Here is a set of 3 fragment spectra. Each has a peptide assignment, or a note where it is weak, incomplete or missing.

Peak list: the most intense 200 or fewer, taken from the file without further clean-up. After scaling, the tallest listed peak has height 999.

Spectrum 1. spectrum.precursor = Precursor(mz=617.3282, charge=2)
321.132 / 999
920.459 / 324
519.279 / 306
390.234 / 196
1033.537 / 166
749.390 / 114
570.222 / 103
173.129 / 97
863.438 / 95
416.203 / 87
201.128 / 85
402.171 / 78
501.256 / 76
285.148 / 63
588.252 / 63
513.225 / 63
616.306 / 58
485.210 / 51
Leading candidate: SIIGNMVEGVSK
How sure: 0.50
Alternative assignments: SLLGNMVEGVSK (prob. 0.50)
I/L variants: identical fragment masses.
Peak labels for the first candidate:
390.234: y4
519.279: y5 +E
749.390: y7 +MV
863.438: y8 +N
920.459: y9 +G
1033.537: y10 +I
201.128: b2 +SI
173.129: a2

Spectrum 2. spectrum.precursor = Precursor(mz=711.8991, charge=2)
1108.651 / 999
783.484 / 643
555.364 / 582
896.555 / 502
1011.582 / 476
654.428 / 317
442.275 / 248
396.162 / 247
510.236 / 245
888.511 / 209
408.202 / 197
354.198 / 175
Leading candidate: SLNPDLEVLAPVR
How sure: 0.50
Alternative assignments: SLNPDLEVIAPVR (prob. 0.50)
I/L variants: identical fragment masses.
Peak labels for the first candidate:
442.275: y4
555.364: y5 +L
654.428: y6 +V
783.484: y7 +E
896.555: y8 +L
1011.582: y9 +D
1108.651: y10 +P

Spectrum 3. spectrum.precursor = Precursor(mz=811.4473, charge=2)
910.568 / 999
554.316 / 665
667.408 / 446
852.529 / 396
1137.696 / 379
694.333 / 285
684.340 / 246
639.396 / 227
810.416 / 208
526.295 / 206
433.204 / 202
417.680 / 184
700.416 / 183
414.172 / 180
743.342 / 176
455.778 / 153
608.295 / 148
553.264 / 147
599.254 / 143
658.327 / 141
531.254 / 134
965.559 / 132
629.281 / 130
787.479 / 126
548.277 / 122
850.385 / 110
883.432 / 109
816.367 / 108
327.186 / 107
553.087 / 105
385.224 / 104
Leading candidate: YSYAGGIPLETLIPK
How sure: 0.75
Alternative assignments: YSYAGGIPLETLLPK (prob. 0.15)
I/L variants: identical fragment masses.
Peak labels for the first candidate:
700.416: y6
910.568: y8 +PL
455.778: y8(2+)
1137.696: y11 +GGI
414.172: b3 +YSY
599.254: b6 +AGG
694.333: b7-18
667.408: internal PLETLI

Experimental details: Proteolysis was carried out with trypsin.